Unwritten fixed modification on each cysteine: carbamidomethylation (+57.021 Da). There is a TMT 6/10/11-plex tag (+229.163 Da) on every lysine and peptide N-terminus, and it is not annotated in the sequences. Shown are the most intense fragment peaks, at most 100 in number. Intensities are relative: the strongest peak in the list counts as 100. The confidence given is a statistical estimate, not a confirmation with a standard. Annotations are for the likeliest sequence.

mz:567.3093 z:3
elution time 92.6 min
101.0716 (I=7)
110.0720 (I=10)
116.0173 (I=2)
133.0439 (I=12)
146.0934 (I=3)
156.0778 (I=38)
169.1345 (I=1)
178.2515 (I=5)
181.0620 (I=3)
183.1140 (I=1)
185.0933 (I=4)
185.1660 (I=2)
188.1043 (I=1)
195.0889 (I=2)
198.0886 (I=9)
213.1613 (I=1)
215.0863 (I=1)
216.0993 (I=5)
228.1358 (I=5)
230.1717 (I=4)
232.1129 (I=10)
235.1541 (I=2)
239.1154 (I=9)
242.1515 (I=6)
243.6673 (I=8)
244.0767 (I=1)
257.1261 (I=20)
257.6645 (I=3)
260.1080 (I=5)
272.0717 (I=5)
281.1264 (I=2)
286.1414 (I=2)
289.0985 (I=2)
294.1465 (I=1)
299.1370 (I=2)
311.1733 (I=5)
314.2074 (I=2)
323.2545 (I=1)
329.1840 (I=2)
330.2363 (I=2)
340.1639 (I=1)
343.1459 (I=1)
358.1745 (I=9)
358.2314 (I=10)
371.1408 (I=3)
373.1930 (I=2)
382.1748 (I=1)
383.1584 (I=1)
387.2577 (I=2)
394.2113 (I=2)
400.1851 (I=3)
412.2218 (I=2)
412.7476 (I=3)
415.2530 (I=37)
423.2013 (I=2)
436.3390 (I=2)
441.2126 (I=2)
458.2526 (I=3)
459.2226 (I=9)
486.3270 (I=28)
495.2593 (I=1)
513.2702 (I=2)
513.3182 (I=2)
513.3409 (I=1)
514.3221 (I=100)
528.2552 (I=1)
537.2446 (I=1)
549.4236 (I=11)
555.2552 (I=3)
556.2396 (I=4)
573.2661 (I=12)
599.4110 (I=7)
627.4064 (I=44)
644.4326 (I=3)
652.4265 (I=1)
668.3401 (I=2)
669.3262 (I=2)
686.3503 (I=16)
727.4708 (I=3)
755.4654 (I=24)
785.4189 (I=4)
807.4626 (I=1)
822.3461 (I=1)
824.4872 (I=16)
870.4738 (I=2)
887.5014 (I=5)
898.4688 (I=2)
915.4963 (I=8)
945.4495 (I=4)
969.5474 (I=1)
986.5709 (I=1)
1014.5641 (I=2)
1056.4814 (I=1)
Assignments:
156.0778: y1+
257.1261: y2+
358.1745: y3+
459.2226: y4+
573.2661: y5+
686.3503: y6+
785.4189: y7+
945.4495: y8+
358.2314: b1+
415.2530: b2+
514.3221: b3+
627.4064: b4+
755.4654: b5+
915.4963: b6+
1014.5641: b7+
239.1154: y2-H2O+
340.1639: y3-H2O+
441.2126: y4-H2O+
555.2552: y5-H2O+
556.2396: y5-NH3+
668.3401: y6-H2O+
669.3262: y6-NH3+
1056.4814: y9-NH3+
528.2552: y9-H2O++
898.4688: b6-NH3+
330.2363: a1+
387.2577: a2+
486.3270: a3+
599.4110: a4+
727.4708: a5+
887.5014: a6+
986.5709: a7+
185.1660: VI-CO internal
188.1043: NT-CO internal
198.0886: NT-H2O internal
213.1613: VI internal
216.0993: NT internal
228.1358: LN internal
232.1129: CV-CO internal
242.1515: IQ internal
260.1080: CV internal
289.0985: QC internal
311.1733: LNT-H2O internal
329.1840: LNT internal
373.1930: CVL internal
101.0716: imm Q
110.0720: imm H
133.0439: imm C(cam)
230.1717: tag ion
Peptide: QGVIQCVLNTTTH
Estimated confidence: firm, 99%
Alternatives: none found
Modifications: only the fixed ones; Elemental formula: C69[13C]4H123N20[15N]O23S; Monoisotopic mass: 1698.8926 Da; Precursor error: +7.9 ppm; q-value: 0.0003; Taxon: Desulfitobacterium hafniense; Precursor neutral mass: 1698.906 Da; Specificity: one end was not made by the enzyme; Order not fixed by the main ion series: none

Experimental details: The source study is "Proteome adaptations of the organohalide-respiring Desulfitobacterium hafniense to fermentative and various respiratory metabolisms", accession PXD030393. Sample origin: Desulfitobacterium hafniense DCB-2. Experimental condition: strain: DCB-2; material: cells; extract: OFF-Gel peptide fraction; fraction: 10. Digestion enzyme: trypsin. Fragmentation was carried out by HCD, with Orbitrap Fusion Lumos as the instrument.